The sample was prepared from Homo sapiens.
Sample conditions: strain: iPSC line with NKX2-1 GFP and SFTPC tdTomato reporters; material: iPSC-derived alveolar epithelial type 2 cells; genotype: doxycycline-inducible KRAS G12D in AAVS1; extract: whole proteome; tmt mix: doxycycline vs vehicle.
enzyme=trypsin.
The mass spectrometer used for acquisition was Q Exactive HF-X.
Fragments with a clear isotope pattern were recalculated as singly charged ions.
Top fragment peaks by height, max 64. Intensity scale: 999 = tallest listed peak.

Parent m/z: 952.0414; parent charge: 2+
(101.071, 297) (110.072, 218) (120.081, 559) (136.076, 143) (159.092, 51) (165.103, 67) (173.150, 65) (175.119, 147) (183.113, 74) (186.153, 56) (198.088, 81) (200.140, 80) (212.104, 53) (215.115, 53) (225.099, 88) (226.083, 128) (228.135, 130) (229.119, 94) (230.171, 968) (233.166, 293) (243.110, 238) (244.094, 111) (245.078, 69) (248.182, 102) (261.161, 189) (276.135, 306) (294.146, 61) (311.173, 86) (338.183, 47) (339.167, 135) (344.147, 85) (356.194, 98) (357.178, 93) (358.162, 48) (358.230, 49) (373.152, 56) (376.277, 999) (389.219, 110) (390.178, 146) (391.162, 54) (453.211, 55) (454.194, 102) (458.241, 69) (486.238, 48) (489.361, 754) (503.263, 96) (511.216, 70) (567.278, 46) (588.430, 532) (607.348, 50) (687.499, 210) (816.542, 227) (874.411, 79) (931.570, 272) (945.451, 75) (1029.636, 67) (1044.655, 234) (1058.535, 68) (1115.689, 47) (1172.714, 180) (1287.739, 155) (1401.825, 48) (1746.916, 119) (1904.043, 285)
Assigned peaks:
376.28 y1
489.36 y2
588.43 y3
687.50 y4
816.54 y5
931.57 y6
1044.66 y7
1115.69 y8
1172.71 y9
1287.74 y10
261.16 b2
389.22 b3
503.26 b4
486.24 b4-NH3
233.17 a2
200.14 internal NL-CO
215.12 internal QN-CO
228.14 internal NL
229.12 internal LD
243.11 internal QN
244.09 internal DGA
245.08 internal DE
276.14 internal FQ
344.15 internal DEV
356.19 internal QNL
357.18 internal LDGA
358.16 internal LDE
390.18 internal FQN
101.07 Q immonium
120.08 F immonium
230.17 tag ion
Assignment: IFQNLDGALDEVVLK(+229.16)
Probability correct: 0.99
Molecular formula: C84[13C]4H144N19[15N]O26 | Monoisotopic mass: 1902.0665 Da | Precursor error: +0.9 ppm | Share of listed intensity explained: 73% | Cleavages seen: 13 of 14 | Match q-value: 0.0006 | Species: Homo sapiens | Measured neutral mass: 1902.068 Da | Residues the ladder does not order: I1-F2